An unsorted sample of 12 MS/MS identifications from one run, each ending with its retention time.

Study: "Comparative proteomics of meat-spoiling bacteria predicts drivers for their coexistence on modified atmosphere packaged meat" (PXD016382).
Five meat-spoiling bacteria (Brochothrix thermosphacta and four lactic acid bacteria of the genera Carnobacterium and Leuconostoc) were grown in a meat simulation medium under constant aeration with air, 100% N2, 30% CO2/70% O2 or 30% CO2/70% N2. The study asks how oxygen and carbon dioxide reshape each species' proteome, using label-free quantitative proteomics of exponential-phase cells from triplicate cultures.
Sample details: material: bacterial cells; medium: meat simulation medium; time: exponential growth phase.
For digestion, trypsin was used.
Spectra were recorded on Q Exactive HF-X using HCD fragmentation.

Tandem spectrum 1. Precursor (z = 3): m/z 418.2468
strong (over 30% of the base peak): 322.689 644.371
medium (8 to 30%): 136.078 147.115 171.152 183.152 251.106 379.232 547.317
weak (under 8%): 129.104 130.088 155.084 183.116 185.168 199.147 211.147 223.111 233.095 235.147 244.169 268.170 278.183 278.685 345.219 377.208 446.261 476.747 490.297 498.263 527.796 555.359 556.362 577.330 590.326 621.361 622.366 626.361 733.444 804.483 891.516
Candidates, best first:
  VVYSAGRPYLK (confident)
Ions assigned: 129.104 (y1-H2O+); 130.088 (y1-NH3+); 136.078 (immonium Y); 147.115 (y1+); 171.152 (a2+); 199.147 (b2+); 446.261 (y8++); 527.796 (y9++); 577.330 (y10++); 733.444 (y6+); 804.483 (y7+); 891.516 (y8+)
Retention time: 34.4 min

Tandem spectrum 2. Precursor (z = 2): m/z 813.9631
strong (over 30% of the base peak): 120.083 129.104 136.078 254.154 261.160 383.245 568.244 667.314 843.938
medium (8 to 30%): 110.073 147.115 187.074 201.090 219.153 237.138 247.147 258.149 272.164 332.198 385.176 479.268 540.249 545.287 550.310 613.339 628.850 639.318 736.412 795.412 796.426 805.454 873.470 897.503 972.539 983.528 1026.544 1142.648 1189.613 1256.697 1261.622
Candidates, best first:
  VGTLNGIVHSVAFANK (confident)
Ions assigned: 110.073 (immonium H); 120.083 (immonium F); 129.104 (a2+); 147.115 (y1+); 254.154 (int(GTL-H2O)); 258.149 (b3+); 261.160 (y2+); 272.164 (int(GTL)); 332.198 (y3+); 479.268 (y4+); 550.310 (y5+); 628.850 (y12++); 736.412 (y7+); 805.454 (precursor-NH3++); 873.470 (y8+); 972.539 (y9+); 1142.648 (y11+); 1256.697 (y12+)
Retention time: 49.8 min

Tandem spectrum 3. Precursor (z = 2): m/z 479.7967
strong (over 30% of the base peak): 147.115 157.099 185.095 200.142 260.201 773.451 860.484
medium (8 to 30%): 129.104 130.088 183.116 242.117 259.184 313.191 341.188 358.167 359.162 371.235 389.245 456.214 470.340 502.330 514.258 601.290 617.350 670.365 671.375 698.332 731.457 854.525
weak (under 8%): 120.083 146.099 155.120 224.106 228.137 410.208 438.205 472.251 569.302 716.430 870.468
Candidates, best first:
  NINFPLLK (probable)
Ions assigned: 120.083 (immonium F); 129.104 (y1-H2O+); 130.088 (y1-NH3+); 147.115 (y1+); 200.142 (a2+); 228.137 (b2+); 260.201 (y2+); 470.340 (y4+); 731.457 (y6+)
Retention time: 55.4 min

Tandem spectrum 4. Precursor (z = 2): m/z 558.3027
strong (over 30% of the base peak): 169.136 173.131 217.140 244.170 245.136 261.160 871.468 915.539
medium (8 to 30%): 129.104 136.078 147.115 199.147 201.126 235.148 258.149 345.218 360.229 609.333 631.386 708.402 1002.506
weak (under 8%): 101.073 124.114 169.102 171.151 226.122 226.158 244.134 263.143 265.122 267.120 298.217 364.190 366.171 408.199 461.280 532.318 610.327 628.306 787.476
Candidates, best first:
  LMYVTYTPK (confident)
Ions assigned: 129.104 (y1-H2O+); 136.078 (immonium Y); 147.115 (y1+); 173.131 (int(VT-CO)); 201.126 (int(VT)); 217.140 (a2+); 226.158 (y2-H2O+); 235.148 (int(YV-CO)); 244.170 (y2+); 245.136 (b2+); 263.143 (int(YV)); 265.122 (int(TY)); 345.218 (y3+); 364.190 (int(YVT)); 366.171 (int(TYT)); 408.199 (b3+); 609.333 (y5+); 708.402 (y6+); 871.468 (y7+); 1002.506 (y8+)
Retention time: 43.9 min

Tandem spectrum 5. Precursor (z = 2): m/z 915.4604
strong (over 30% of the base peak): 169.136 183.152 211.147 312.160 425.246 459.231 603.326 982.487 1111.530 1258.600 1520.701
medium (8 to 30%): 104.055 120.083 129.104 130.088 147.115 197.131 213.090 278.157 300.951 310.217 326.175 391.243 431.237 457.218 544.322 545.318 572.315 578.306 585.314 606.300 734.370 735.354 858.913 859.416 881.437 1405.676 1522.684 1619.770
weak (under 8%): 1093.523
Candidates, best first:
  LPVDFFETFMPDLMK (confident)
Ions assigned: 104.055 (immonium M); 120.083 (immonium F); 129.104 (y1-H2O+); 130.088 (y1-NH3+); 147.115 (y1+); 169.136 (int(PV-CO)); 183.152 (a2+); 197.131 (int(PV)); 211.147 (b2+); 213.090 (int(PD)); 278.157 (y2+); 310.217 (b3+); 312.160 (int(PVD)); 326.175 (int(PDL)); 391.243 (y3+); 425.246 (b4+); 457.218 (int(MPDL)); 459.231 (int(PVDF)); 544.322 (a5+); 572.315 (b5+); 585.314 (y5-H2O+); 603.326 (y5+); 606.300 (int(PVDFF)); 734.370 (y6+); 858.913 (y14++); 859.416 (y14++ iso1); 881.437 (y7+); 982.487 (y8+); 1093.523 (y9-H2O+); 1111.530 (y9+); 1258.600 (y10+); 1405.676 (y11+); 1520.701 (y12+); 1619.770 (y13+)
Retention time: 69.3 min

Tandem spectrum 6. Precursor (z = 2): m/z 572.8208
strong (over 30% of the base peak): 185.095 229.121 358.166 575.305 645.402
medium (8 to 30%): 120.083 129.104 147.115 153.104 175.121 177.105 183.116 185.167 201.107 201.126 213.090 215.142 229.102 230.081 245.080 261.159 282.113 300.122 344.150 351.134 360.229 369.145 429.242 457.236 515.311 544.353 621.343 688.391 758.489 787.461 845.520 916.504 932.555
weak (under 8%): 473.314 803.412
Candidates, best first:
  DPSSITALVNK (confident)
Ions assigned: 129.104 (y1-H2O+); 147.115 (y1+); 185.095 (a2+); 213.090 (b2+); 261.159 (y2+); 282.113 (b3-H2O+); 300.122 (b3+); 360.229 (y3+); 369.145 (b4-H2O+); 473.314 (y4+); 515.311 (y10++); 544.353 (y5+); 645.402 (y6+); 758.489 (y7+); 845.520 (y8+); 932.555 (y9+)
Another precursor seems to contribute: LDEVIPMATR, 2+, precursor 572.81. Ions: 175.121 (y1+); 229.121 (b2+); 358.166 (b3+); 457.236 (b4+); 575.305 (y5+); 688.391 (y6+); 787.461 (y7+); 916.504 (y8+)
Retention time: 46.1 min

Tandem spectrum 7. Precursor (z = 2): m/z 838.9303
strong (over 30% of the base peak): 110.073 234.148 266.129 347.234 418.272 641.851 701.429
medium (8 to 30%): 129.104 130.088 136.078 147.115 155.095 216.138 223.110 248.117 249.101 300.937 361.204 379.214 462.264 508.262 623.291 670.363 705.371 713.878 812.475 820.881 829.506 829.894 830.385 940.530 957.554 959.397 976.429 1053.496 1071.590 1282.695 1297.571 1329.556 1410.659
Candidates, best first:
  YSSGPNNQQPSVALSK (confident)
Ions assigned: 129.104 (y1-H2O+); 130.088 (y1-NH3+); 136.078 (immonium Y); 147.115 (y1+); 216.138 (y2-H2O+); 223.110 (a2+); 234.148 (y2+); 347.234 (y3+); 418.272 (y4+); 641.851 (y12++); 670.363 (y13++); 701.429 (y7+); 705.371 (y14-NH3++); 713.878 (y14++); 940.530 (y9-NH3+); 957.554 (y9+); 959.397 (b9-NH3+); 976.429 (b9+); 1071.590 (y10+); 1282.695 (y12+)
Another precursor seems to contribute: HQLEDAENNYDLSK, 2+, precursor 838.40. Ions: 266.129 (b2+); 379.214 (b3+); 462.264 (y4+); 508.262 (b4+); 623.291 (b5+); 1053.496 (y9+); 1297.571 (y11+); 1329.556 (b11+); 1410.659 (y12+)
Retention time: 33.4 min

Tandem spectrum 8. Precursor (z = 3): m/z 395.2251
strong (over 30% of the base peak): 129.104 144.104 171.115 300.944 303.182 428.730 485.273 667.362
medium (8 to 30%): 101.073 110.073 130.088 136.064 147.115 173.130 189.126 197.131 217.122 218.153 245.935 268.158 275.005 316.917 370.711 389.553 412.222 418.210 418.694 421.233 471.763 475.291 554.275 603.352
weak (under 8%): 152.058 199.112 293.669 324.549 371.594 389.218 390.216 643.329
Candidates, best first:
  QLTTHQSGLAK (confident)
Ions assigned: 101.073 (a1+); 110.073 (immonium H); 129.104 (y1-H2O+); 130.088 (y1-NH3+); 147.115 (y1+); 218.153 (y2+); 293.669 (y6-NH3++); 370.711 (y7++); 389.218 (precursor-H2O+++); 389.553 (precursor-NH3+++); 418.210 (b8-H2O++); 421.233 (y8++); 471.763 (y9++); 475.291 (y5+); 603.352 (y6+)
Retention time: 25.0 min

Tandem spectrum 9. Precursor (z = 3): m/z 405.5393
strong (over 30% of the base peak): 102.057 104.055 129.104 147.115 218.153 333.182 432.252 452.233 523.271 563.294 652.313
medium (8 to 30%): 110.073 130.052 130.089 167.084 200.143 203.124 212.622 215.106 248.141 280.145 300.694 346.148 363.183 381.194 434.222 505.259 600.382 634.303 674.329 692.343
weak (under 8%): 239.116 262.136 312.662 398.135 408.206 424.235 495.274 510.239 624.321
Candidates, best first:
  AAHTAAEMVDAK (confident)
Ions assigned: 102.057 (immonium E); 104.055 (immonium M); 110.073 (immonium H); 129.104 (y1-H2O+); 130.089 (y1-NH3+); 147.115 (y1+); 200.143 (y2-H2O+); 215.106 (int(VD)); 218.153 (y2+); 239.116 (int(HT)); 262.136 (b6++); 280.145 (b3+); 333.182 (y3+); 346.148 (int(MVD)); 363.183 (b4-H2O+); 381.194 (b4+); 424.235 (a5+); 432.252 (y4+); 434.222 (b5-H2O+); 452.233 (b5+); 495.274 (a6+); 505.259 (b6-H2O+); 523.271 (b6+); 563.294 (y5+); 624.321 (a7+); 634.303 (b7-H2O+); 652.313 (b7+); 674.329 (y6-H2O+); 692.343 (y6+)
Retention time: 28.2 min

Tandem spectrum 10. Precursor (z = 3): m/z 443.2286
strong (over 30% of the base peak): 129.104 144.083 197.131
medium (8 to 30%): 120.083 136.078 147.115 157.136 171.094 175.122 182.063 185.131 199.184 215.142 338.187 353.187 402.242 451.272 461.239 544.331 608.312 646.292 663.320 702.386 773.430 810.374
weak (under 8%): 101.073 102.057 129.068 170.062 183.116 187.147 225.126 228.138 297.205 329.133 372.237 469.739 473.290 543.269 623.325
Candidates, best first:
  EIFKDDEIYR (confident)
Ions assigned: 102.057 (a1+); 120.083 (immonium F); 136.078 (immonium Y); 175.122 (y1+); 215.142 (a2+); 225.126 (b2-H2O+); 338.187 (y2+); 451.272 (y3+); 469.739 (y7++); 543.269 (y8++); 810.374 (y6+)
Retention time: 40.8 min

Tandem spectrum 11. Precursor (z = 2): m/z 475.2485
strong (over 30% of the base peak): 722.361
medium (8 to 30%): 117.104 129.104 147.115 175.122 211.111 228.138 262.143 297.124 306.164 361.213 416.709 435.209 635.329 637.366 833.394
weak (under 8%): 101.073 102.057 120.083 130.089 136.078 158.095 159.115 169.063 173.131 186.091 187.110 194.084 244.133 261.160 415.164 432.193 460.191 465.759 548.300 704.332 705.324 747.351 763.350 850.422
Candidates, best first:
  VQSSIEMR (confident)
Ions assigned: 101.073 (immonium Q); 102.057 (immonium E); 158.095 (y1-NH3+); 175.122 (y1+); 211.111 (b2-NH3+); 228.138 (b2+); 306.164 (y2+); 416.709 (y7-H2O++); 435.209 (y3+); 548.300 (y4+); 635.329 (y5+); 722.361 (y6+); 833.394 (y7-NH3+); 850.422 (y7+)
Retention time: 30.9 min

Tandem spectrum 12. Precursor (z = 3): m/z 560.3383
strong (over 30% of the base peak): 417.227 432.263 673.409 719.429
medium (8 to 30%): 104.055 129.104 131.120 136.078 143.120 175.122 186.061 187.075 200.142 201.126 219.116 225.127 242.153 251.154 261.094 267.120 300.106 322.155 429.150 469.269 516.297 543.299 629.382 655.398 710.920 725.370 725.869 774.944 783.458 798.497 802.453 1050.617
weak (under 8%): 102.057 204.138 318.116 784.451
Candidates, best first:
  IQQSQRPVIIVGGGAR (confident)
Ions assigned: 175.122 (y1+); 225.127 (b2-NH3+); 242.153 (b2+); 417.227 (y5+); 469.269 (b8++); 516.297 (y6+); 629.382 (y7+); 655.398 (y13++); 710.920 (y14-NH3++); 719.429 (y14++); 774.944 (y15-NH3++); 783.458 (y15++); 1050.617 (b9+)
Retention time: 37.0 min